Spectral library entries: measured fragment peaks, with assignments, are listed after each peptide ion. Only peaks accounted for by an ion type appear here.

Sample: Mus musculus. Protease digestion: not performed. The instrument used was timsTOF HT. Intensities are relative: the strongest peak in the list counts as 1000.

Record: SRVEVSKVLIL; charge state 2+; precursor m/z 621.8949
> [393.7310,220] <b7++>
> [434.2549,255] <b8-H2O++>
> [443.2660,366] <b8++>
> [472.2512,117] <b4+>
> [499.8040,1000] <b9++>
> [556.3429,364] <b10++>
> [556.8458,446] <b10++ isotope>
> [571.3212,880] <b5+>
> [612.8881,157] <prec-H2O++>
> [658.3512,861] <b6+>
> [786.4507,535] <b7+>
> [885.5181,350] <b8+>
> [998.6014,218] <b9+>
> [999.5989,222] <b9+ isotope>
Chance of being right: 99%